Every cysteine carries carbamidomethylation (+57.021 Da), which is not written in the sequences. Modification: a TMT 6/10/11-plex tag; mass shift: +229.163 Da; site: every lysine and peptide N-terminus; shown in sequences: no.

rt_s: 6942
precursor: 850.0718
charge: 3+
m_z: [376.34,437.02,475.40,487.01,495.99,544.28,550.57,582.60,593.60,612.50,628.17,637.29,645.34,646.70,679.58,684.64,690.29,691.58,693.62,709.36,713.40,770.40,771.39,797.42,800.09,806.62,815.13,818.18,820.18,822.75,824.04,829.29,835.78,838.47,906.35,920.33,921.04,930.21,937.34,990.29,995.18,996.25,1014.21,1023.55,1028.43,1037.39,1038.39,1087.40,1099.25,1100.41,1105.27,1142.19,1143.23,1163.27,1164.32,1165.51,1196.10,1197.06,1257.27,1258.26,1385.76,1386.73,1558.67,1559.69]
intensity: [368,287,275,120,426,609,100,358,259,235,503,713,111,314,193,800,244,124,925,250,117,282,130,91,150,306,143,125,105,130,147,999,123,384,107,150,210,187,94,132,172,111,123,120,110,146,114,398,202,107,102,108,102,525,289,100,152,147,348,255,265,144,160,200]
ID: QCGDFSAFDWDGYGTHVK
P(correct): 99%
Modified residues: only the fixed ones
Chemical formula: C109[13C]8H164N26[15N]2O34S
Matched intensity: 22%
From protein: Intelectin-2 (ITLN2, Q8WWU7)
Order not fixed by the main ion series: Q1-D4, F5-D9, W10-D11, G12-Y13
Peak assignments:
376.34	y1
475.40	y2
495.99	y7^2
612.50	y3
646.70	y9^2
690.29	b4
713.40	y4
770.40	y5
771.39	y5 M+1
906.35	b6-18
930.21	y14^2
1028.43	b16-18^2
1037.39	b16^2
1087.40	b17^2
1558.67	b11

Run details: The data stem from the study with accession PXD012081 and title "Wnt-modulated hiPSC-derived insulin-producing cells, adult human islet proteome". Sample from Homo sapiens. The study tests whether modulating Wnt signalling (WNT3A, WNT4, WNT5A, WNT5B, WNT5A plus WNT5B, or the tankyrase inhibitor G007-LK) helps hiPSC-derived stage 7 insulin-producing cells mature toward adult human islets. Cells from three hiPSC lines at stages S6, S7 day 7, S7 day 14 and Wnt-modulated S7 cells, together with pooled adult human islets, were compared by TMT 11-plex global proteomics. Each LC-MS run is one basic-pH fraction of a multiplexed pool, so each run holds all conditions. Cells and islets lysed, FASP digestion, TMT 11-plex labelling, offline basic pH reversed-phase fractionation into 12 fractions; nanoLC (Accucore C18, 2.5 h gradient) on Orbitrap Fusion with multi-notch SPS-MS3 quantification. Sample conditions: run type: fraction series; material: hiPSC-derived pancreatic endocrine cells and adult pancreatic islets (mixed in TMT pool); extract: basic pH reversed-phase peptide fraction. The proteins underwent trypsin digestion. Instrument: Orbitrap Fusion; fragmentation: CID. MS2 resolution: low (0.5 m/z tolerance).